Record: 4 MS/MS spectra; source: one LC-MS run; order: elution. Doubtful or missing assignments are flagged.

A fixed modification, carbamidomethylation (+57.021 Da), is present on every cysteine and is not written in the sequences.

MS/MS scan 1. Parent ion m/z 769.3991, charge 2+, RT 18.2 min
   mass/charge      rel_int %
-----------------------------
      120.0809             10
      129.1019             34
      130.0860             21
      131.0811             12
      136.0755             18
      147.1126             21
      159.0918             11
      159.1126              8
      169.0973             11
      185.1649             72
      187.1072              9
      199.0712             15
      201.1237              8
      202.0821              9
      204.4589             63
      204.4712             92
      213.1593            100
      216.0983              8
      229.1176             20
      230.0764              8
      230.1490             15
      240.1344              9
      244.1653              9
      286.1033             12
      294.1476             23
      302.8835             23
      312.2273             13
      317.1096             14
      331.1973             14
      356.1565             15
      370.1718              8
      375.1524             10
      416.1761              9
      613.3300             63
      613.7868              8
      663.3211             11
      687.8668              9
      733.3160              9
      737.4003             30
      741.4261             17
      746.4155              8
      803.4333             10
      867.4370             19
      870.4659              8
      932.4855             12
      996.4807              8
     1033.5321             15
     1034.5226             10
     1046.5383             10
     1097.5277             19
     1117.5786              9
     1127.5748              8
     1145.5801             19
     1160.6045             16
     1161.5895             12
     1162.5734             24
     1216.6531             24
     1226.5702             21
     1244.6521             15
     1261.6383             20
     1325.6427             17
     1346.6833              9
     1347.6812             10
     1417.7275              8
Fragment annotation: 147.1126 is y1, 294.1476 is y2, 996.4807 is y10, 1097.5277 is y11, 1226.5702 is y12, 613.7868 is y12^2, 1325.6427 is y13, 663.3211 is y13^2, 213.1593 is b2, 312.2273 is b3, 1145.5801 is b12, 1244.6521 is b13, 129.1019 is y1-H2O, 130.0860 is y1-NH3, 230.1490 is y2-CH4SO, 932.4855 is y10-CH4SO, 1033.5321 is y11-CH4SO, 1162.5734 is y12-CH4SO, 1261.6383 is y13-CH4SO, 1127.5748 is b12-H2O, 185.1649 is a2, 1117.5786 is a12, 1216.6531 is a13, 737.4003 is precursor-CH4SO^2
Candidate peptides:
1. VLVETEGPAGVAVM(ox)K with a sodium ion in place of a proton (+21.982 Da); the site is not settled	0.90

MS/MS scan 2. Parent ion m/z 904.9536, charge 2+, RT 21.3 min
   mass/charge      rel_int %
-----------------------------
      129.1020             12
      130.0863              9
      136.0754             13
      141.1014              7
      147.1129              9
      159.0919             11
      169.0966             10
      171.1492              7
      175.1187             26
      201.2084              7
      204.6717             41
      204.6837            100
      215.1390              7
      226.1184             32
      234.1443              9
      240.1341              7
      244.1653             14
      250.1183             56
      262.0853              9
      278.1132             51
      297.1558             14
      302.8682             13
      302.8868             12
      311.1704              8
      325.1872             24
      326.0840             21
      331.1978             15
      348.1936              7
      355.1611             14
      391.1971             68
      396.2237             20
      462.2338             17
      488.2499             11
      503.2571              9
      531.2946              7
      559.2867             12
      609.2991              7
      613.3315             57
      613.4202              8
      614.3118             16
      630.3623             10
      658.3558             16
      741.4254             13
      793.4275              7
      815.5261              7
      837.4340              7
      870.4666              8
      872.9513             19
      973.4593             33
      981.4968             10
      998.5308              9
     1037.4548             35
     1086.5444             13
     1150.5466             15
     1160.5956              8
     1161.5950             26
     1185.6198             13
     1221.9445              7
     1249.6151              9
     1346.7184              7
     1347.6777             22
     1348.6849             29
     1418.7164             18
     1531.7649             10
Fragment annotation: 147.1129 is y1, 244.1653 is y2, 331.1978 is y3, 613.3315 is y6, 741.4254 is y7, 870.4666 is y8, 998.5308 is y9, 1161.5950 is y10, 1347.6777 is y11, 1418.7164 is y12, 278.1132 is b2, 391.1971 is b3, 462.2338 is b4, 129.1020 is y1-H2O, 130.0863 is y1-NH3, 981.4968 is y9-NH3, 250.1183 is a2, 348.1936 is internal YLA, 136.0754 is immonium Y, 159.0919 is immonium W, 1348.6849 is y11 isotope
Candidate peptides:
1. NYLAWYQQ(deam)KPGQSPK	0.98
Theoretical neutral mass: 1807.8893 Da
Precursor error: +1.8 ppm
Matched intensity: 41%

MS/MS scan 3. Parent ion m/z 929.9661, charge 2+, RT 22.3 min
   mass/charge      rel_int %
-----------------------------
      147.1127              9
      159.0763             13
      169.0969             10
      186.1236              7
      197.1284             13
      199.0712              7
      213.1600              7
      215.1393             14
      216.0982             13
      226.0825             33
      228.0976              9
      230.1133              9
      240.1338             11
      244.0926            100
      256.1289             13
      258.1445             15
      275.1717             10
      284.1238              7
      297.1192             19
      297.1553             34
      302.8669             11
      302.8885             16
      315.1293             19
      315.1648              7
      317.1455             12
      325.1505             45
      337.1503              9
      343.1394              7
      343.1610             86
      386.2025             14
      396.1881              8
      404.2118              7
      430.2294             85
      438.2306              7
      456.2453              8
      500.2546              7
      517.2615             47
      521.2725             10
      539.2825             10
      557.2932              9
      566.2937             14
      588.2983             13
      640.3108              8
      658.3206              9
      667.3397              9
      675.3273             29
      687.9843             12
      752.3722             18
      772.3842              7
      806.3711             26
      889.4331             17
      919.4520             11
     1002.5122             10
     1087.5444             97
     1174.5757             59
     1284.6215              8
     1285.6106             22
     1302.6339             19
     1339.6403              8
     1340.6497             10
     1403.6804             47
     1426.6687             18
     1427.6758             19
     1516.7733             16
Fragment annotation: no assignments
Candidate peptides: none found

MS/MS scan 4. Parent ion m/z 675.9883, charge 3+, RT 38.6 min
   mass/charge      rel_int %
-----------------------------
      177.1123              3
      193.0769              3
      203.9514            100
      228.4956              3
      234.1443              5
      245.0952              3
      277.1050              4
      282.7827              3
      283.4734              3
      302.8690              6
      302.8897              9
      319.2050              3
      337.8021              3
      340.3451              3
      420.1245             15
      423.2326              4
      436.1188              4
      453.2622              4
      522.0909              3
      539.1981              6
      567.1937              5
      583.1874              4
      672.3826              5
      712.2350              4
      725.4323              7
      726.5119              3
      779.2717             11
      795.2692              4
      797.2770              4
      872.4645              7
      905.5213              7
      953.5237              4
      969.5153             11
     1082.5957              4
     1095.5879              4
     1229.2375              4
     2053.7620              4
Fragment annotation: 234.1443 is y2, 725.4323 is y6, 872.4645 is y7, 969.5153 is y8, 1082.5957 is y9, 420.1245 is b3, 567.1937 is b4, 797.2770 is b6, 905.5213 is y8-CH4SO, 779.2717 is b6-H2O, 277.1050 is a2, 539.1981 is a4
Candidate peptides:
1. (ac)-MMDFETFLPM(ox)LQHISK	0.85
2. none of these	0.15
Theoretical neutral mass: 2024.9410 Da
Precursor error: +1.0 ppm
Matched intensity: 31%

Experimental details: Derived from Mus musculus. Co-immunoprecipitation proteomics from mouse hearts to examine interaction partners of BCKDH complex component DBT and of MCCA in wild type versus mitolnc-deficient mice. Specific antibody pull-downs are compared with IgG control pull-downs, with three biological replicates per group, each analysed as several runs. Conditions of this sample: genotype: wild type; treatment: IgG control pull-down. Proteolysis: trypsin. Measured on Q Exactive (HCD).